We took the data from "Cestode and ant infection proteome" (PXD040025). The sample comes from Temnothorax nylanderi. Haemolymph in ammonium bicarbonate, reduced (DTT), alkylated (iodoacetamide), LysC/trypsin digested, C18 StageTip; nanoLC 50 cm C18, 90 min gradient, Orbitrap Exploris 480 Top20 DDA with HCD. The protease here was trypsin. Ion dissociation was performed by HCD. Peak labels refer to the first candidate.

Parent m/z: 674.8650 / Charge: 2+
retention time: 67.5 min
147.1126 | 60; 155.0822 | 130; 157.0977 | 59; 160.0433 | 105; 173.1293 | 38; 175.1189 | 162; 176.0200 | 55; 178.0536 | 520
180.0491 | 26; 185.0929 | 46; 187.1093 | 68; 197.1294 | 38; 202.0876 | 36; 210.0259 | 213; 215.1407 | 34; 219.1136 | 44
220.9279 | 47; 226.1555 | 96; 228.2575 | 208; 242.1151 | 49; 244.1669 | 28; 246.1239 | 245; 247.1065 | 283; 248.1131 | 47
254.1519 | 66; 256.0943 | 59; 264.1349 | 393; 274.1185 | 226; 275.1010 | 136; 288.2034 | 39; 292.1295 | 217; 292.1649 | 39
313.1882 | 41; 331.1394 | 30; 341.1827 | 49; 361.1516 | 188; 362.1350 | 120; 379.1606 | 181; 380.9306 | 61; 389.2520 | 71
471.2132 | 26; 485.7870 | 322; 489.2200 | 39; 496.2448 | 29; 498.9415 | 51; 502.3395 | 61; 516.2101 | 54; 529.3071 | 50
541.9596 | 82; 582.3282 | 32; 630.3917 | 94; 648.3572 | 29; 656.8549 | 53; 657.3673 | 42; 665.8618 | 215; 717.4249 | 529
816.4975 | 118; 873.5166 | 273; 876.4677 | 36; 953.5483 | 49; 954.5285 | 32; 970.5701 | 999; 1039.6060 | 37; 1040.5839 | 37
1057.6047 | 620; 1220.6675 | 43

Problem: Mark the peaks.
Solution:
175.1189	y1
288.2034	y2
389.2520	y3
502.3395	y4
630.3917	y5
717.4249	y6
816.4975	y7
873.5166	y8
970.5701	y9
485.7870	y9^2
1057.6047	y10
529.3071	y10^2
1220.6675	y11
292.1295	b2
379.1606	b3
953.5483	y9-NH3
1039.6060	y10-H2O
1040.5839	y10-NH3
274.1185	b2-H2O
275.1010	b2-NH3
361.1516	b3-H2O
362.1350	b3-NH3
516.2101	b5-NH3
264.1349	a2
665.8618	p-H2O^2
155.0822	int(PG)
157.0977	int(GV)
185.0929	int(SP)
187.1093	int(VS)
197.1294	int(LT-H2O)
215.1407	int(LT)
242.1151	int(SPG)
254.1519	int(PGV)
341.1827	int(SPGV)
582.3282	int(PGVSQL)

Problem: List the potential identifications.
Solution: QYSPGVSQLTLR [high, 99%]

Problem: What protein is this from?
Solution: Bifunctional purine biosynthesis protein ATIC (LOC112460214, A0A6J1QE33, Temnothorax curvispinosus), residues 196 to 207 (shared; other genes: 1).